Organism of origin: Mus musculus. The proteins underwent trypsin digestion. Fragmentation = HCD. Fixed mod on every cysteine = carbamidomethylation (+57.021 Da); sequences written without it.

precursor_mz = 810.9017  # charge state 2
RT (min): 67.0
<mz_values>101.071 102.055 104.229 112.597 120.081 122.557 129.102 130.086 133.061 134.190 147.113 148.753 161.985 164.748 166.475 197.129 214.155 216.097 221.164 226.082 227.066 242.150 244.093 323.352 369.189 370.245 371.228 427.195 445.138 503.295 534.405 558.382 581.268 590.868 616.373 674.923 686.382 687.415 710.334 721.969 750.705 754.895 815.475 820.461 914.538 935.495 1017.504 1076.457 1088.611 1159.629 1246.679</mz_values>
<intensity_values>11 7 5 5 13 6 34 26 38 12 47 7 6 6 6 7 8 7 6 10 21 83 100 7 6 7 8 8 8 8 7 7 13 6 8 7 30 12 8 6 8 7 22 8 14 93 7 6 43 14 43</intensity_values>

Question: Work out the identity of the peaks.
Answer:
* 147.113 = y1 +K
* 503.295 = y4 +AER
* 616.373 = y5 +L
* 687.415 = y6 +A
* 815.475 = y7 +Q
* 914.538 = y8 +V
* 1088.611 = y10 +SS
* 1159.629 = y11 +A
* 1246.679 = y12 +S
* 244.093 = b2 +DQ
* 129.102 = y1-H2O
* 130.086 = y1-NH3
* 226.082 = b2-H2O
* 227.066 = b2-NH3
* 445.138 = b4-NH3
* 216.097 = a2
* 101.071 = immonium Q
* 102.055 = immonium E

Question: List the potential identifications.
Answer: DQMSASSVQALAERK
Certainty: 99%

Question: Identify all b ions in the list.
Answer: b2.

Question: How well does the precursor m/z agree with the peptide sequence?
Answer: Taking 810.9041 as the calculated m/z, the error equals -3.0 ppm.